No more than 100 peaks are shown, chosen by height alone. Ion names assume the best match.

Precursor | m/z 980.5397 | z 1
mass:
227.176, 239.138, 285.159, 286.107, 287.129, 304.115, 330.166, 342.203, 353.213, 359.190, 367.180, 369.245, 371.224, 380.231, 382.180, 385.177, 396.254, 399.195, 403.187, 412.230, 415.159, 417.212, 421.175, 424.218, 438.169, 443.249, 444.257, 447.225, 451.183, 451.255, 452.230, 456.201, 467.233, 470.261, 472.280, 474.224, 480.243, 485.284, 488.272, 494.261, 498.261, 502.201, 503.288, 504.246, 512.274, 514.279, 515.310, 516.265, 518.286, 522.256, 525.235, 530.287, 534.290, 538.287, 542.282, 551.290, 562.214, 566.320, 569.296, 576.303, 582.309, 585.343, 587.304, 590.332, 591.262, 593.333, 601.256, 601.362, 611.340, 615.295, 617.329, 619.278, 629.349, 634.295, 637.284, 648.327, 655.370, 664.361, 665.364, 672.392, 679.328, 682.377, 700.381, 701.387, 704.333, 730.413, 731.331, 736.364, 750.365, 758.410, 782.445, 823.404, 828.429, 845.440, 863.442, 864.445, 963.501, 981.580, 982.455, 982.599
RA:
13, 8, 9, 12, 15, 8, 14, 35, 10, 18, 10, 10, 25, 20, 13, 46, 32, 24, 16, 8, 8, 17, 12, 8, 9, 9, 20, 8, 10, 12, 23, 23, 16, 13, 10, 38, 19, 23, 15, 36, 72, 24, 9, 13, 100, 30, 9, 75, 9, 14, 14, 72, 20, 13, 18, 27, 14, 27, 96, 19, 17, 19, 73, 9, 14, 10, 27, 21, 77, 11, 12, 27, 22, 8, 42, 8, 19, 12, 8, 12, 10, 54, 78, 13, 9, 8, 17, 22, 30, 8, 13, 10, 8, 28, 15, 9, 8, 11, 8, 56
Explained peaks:
451.26	y4
538.29	y5 +S
227.18	b2 +IL
342.20	b3 +D
443.25	b4 +T
530.29	b5 +S
629.35	b6 +V
700.38	b7 +A
863.44	b8 +Y
512.27	b5-H2O
611.34	b6-H2O
682.38	b7-H2O
845.44	b8-H2O
601.36	a6
672.39	a7
963.50	precursor-NH3
286.11	int. DTS-H2O
304.12	int. DTS
330.17	int. LDT
359.19	int. TSVA
403.19	int. DTSV
701.39	b7 13C
864.45	b8 13C
Interpretation: ILDTSVAYV
Confidence in the match: 0.99
Other candidates: none
Modified residues: none; Chemical formula: C45H73N9O15; Calculated mass: 979.5226 Da; Mass error: +10.0 ppm; Matched intensity: 30%; Cleavages seen: 7 of 8; Measured neutral mass: 979.532 Da

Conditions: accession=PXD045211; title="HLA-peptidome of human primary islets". The sample comes from Homo sapiens. Peptides analyzed as is, no protease digest. The experiment used timsTOF SCP as its mass spectrometer.